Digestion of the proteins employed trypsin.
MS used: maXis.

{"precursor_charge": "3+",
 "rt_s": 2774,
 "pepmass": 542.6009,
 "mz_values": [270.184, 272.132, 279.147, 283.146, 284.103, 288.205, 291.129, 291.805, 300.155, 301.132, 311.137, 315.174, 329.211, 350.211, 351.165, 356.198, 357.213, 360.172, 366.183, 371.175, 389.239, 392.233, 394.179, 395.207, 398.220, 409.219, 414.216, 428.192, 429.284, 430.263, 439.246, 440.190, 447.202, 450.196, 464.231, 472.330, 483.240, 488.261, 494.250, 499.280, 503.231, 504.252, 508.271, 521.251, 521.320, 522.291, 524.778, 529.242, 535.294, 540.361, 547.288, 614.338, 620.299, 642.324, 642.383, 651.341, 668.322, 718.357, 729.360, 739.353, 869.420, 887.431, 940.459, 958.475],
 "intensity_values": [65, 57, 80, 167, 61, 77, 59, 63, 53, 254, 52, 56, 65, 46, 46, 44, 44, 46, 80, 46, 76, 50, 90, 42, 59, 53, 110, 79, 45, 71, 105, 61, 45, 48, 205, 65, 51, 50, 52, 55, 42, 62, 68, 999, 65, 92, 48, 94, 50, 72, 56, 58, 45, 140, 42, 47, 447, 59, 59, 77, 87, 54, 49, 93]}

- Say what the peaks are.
  464.23 y4 | 521.25 y5 | 668.32 y6 | 739.35 y7 | 301.13 b2 | 414.22 b3 | 529.24 b4 | 642.32 b5 | 729.36 b6 | 887.43 b8 | 958.48 b9 | 360.17 y3-NH3 | 447.20 y4-NH3 | 869.42 b8-H2O | 940.46 b9-H2O | 614.34 a5

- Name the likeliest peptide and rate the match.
  YHLDLSGTAFGSMAR
Certainty: confident

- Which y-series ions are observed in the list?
  y4, y5, y6 and y7.

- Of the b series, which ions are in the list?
  b2, b3, b4, b5, b6, b8 and b9.

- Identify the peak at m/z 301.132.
  At m/z 301.132 the ion is b2, which denotes the first 2 residues (YH), charge 1+.